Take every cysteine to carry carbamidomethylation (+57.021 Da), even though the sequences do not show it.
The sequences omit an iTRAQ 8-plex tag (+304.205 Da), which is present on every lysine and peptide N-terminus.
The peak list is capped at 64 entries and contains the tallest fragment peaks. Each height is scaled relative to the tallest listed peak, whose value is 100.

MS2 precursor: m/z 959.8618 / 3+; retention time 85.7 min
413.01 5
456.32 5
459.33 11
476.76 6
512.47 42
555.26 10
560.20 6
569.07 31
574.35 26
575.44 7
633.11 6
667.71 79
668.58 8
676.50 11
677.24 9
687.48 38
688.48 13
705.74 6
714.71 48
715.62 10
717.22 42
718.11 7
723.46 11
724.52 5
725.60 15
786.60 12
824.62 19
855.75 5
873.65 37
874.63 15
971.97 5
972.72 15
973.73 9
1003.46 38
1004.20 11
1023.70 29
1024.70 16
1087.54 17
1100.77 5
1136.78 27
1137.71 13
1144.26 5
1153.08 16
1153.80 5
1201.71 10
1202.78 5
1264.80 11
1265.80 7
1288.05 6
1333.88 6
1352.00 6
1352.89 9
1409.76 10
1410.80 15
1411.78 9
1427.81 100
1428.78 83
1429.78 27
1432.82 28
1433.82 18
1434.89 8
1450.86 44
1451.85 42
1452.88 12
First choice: TATFVQALQSVPETQVSVLDNGLR [0.99]
Modifications: only the fixed ones
Molecular formula: C119[13C]7H209N34[15N]O41
Precursor error: +3.0 ppm
Share of listed intensity explained: 72%
Protein match: Cytochrome b-c1 complex subunit 1, mitochondrial (Uqcrc1, Q68FY0)
Location: 35-58
Neutral mass: 2876.564 Da
Order taken from the database: T1-F4, Q6-A7, P12-E13, N21-R24
Matched peaks: y4+ 459.33 | b7++ 512.47 | b8++ 569.07 | y5+ 574.35 | y5+ iso1 575.44 | b10++ 676.50 | y6+ 687.48 | y6+ iso1 688.48 | y13++ 714.71 | b4+ 725.60 | y7+ 786.60 | b5+ 824.62 | y8+ 873.65 | y8+ iso1 874.63 | y9+ 972.72 | y9+ iso1 973.73 | b16++ 1003.46 | b7+ 1023.70 | b7+ iso1 1024.70 | y10+ 1100.77 | b8+ 1136.78 | b8+ iso1 1137.71 | b19++ 1153.08 | y11+ 1201.71 | y11+ iso1 1202.78 | b9+ 1264.80 | b9+ iso1 1265.80 | b10-H2O+ 1333.88 | b10+ 1352.00 | y13-NH3+ 1410.80 | y13-NH3+ iso1 1411.78 | y13+ 1427.81 | y13+ iso1 1428.78 | b11-H2O+ 1432.82 | b11-H2O+ iso1 1433.82 | b11+ 1450.86 | b11+ iso1 1451.85

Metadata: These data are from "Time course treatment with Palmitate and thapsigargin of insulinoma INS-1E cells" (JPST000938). Sample from Rattus rattus. Experimental condition: material: INS-1E insulinoma cells; strain: INS-1E. The peptides come from proteins digested with trypsin. The mass spectrometer used was LTQ Orbitrap Velos, with CID as the fragmentation method. Fragment tolerance: 0.5 m/z.